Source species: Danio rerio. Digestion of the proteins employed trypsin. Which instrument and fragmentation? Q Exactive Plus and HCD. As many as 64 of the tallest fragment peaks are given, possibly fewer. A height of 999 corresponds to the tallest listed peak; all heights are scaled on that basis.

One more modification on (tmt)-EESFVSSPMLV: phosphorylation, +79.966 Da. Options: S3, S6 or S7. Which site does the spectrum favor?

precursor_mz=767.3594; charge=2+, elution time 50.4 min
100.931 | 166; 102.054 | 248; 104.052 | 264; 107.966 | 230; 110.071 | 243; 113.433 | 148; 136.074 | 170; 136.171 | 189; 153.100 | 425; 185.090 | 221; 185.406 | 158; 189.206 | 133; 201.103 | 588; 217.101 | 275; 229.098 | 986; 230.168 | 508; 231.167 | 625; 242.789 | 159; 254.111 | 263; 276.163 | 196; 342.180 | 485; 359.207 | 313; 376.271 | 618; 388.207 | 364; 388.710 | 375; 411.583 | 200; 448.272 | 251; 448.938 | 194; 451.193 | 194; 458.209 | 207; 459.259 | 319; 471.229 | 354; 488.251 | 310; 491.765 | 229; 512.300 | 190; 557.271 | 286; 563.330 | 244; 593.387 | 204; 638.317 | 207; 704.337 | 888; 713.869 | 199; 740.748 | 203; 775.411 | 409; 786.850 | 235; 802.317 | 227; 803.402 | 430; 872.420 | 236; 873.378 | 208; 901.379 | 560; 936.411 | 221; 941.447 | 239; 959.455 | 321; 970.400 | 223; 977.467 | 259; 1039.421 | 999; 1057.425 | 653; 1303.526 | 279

The site is S3, that is, (tmt)-EES(ph)FVSSPMLV. The evidence from b(4) at 802.317 and b(5) at 901.379 fits S3 and not S6. S3 accounts for b(4) at 802.317 and b(5) at 901.379, which S7 cannot do.

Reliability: confident, 99%
Fragment ions:
  102.054 Imm-E
  104.052 Imm-M
  230.168 tag ion
  231.167 y(2)
  342.180 internal-PML
  359.207 b(1)
  459.259 y(4)
  488.251 b(2)
  557.271 b(3)-H3PO4
  704.337 b(4)-H3PO4
  802.317 b(4)
  803.402 b(5)-H3PO4
  901.379 b(5)
  970.400 b(6)-H2O
  977.467 b(7)-H3PO4
  1057.425 b(7)-H2O
  1303.526 b(9)